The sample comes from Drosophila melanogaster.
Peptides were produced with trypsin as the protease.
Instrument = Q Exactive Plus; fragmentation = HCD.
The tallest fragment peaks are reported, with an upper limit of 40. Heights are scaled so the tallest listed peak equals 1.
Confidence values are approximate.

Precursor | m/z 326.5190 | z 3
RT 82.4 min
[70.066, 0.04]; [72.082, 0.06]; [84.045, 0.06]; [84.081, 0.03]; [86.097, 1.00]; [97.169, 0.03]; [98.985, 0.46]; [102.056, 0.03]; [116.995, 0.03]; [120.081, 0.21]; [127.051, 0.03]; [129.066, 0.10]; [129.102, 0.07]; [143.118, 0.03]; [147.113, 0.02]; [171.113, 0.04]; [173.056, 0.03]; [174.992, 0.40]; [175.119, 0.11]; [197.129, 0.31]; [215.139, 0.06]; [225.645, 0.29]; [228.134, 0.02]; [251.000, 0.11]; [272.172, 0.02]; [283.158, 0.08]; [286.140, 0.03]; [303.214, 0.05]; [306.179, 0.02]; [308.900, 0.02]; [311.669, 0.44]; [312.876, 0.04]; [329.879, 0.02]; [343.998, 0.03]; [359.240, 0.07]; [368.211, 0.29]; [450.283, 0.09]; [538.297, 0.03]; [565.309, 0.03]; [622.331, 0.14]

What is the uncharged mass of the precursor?
(m/z − 1.00728) × 3 = 976.535 Da.

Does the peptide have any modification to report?
No modifications to list.

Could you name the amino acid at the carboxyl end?
R (arginine).

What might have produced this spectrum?
EILGDFKR (99%)

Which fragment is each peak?
  175.119 y1
  303.214 y2
  450.283 y3
  225.645 y3++
  565.309 y4
  283.158 y4++
  622.331 y5
  311.669 y5++
  368.211 y6++
  102.056 a1
  215.139 a2
  143.118 int. LG-CO
  171.113 int. LG
  173.056 int. GD
  286.140 int. LGD
  84.045 immonium E-H2O
  84.081 immonium K-NH3
  86.097 immonium L/I
  120.081 immonium F